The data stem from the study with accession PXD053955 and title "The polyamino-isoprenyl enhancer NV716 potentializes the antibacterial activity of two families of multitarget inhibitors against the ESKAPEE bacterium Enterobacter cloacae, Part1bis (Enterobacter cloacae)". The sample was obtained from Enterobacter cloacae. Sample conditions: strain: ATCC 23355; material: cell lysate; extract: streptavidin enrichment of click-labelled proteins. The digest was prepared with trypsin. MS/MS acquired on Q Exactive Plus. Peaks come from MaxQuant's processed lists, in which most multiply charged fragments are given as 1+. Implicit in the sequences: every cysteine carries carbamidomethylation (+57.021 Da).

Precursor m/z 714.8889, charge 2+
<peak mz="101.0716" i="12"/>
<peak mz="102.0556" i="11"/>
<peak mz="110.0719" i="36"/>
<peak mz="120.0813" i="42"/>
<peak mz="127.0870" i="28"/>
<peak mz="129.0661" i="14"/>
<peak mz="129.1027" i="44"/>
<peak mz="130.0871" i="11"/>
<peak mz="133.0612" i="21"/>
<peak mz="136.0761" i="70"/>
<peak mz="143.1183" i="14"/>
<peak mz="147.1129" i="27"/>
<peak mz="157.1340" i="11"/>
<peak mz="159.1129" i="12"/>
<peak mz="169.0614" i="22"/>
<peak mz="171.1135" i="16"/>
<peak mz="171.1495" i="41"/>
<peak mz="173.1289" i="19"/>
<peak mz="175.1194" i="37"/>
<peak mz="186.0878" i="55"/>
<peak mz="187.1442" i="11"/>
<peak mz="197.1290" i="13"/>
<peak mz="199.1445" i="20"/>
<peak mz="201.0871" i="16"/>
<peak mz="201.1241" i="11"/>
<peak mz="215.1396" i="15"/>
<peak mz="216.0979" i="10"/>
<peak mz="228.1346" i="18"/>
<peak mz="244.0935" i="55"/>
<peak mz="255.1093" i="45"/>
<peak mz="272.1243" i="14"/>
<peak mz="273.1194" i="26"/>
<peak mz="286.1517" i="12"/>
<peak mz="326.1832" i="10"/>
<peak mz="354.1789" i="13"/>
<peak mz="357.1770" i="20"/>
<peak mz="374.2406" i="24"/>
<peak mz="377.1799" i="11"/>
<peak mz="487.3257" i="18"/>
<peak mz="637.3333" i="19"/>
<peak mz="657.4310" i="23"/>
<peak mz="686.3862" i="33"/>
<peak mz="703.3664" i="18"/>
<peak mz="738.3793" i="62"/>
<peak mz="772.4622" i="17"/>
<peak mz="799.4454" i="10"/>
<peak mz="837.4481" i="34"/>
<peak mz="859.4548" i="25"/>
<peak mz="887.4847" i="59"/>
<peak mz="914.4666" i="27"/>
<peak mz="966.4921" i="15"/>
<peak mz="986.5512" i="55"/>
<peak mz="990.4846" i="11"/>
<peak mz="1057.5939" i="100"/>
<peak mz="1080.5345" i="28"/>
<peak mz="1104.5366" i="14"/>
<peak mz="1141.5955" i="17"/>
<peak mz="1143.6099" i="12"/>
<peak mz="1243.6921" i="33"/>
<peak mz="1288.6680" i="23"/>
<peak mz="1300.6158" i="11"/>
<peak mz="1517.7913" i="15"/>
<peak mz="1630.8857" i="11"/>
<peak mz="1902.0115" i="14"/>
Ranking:
* GQSVAVDDGILGGLK [very strong]
Formula: C61H105N17O22; Mass error: +0.9 ppm; Explained intensity: 40%; Bonds covered: 11 of 14; Measured neutral mass: 1427.763 Da
Explained peaks: {"y11": 1057.5939, "y9": 887.4847, "y10": 986.5512, "b2": 186.0878, "b3-H2O": 255.1093, "y1-H2O": 129.1027, "y13": 1243.6921, "y14++": 686.3862, "y1": 147.1129, "b3": 273.1194, "y4": 374.2406, "y7": 657.4310, "b2-NH3": 169.0614, "y5": 487.3257, "internal-LGG": 228.1346, "y8": 772.4622, "b4-H2O": 354.1789, "Q immonium": 101.0716, "y1-NH3": 130.0871}